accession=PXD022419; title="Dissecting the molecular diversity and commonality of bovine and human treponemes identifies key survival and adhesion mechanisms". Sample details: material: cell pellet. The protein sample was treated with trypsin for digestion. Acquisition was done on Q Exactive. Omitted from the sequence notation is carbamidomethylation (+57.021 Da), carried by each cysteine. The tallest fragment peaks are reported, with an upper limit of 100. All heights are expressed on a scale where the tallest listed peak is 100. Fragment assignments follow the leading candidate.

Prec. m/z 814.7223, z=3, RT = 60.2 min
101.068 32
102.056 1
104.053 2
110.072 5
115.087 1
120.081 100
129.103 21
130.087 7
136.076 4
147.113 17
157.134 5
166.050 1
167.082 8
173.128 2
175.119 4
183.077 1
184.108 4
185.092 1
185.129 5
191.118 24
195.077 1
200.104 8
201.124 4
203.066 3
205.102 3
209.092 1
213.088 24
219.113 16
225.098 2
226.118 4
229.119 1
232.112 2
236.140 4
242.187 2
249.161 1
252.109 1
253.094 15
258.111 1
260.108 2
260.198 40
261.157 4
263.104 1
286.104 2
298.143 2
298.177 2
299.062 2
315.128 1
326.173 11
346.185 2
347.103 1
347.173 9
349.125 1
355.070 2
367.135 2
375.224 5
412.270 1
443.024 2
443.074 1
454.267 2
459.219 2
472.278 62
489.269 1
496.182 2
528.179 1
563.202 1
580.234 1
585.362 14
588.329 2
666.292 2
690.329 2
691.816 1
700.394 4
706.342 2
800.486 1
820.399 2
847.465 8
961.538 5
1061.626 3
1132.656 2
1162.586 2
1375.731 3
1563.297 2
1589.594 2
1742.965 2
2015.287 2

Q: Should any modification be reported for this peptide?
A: No, nothing to report.

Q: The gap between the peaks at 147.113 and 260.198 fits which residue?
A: The gap comes to 113.085. The residue that fits is leucine or isoleucine (L/I), residue mass 113.084.

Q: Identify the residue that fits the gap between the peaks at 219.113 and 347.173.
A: The residue mass of glutamine (Q) is 128.059, which matches the gap of 128.060.

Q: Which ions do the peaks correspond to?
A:
| m/z | ion |
|---|---|
| 102.056 | imm E |
| 104.053 | imm M |
| 120.081 | imm F |
| 129.103 | y1-H2O |
| 130.087 | y1-NH3 |
| 147.113 | y1 |
| 173.128 | int. SI-CO |
| 185.092 | int. PD-CO |
| 191.118 | a2 |
| 200.104 | int. AQ |
| 201.124 | int. SI |
| 203.066 | int. SD |
| 213.088 | int. PD |
| 219.113 | b2 |
| 229.119 | int. DI |
| 232.112 | int. QM-CO |
| 242.187 | y2-H2O |
| 258.111 | int. QE |
| 260.108 | int. QM |
| 260.198 | y2 |
| 263.104 | int. FD |
| 326.173 | int. DIP |
| 347.173 | b3 |
| 375.224 | y3 |
| 454.267 | y4-H2O |
| 472.278 | y4 |
| 489.269 | int. IFDI |
| 585.362 | y5 |
| 700.394 | y6 |
| 847.465 | y7 |

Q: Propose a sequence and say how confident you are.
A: FAQMSDTQENKDSIFDIPDIK (0.99)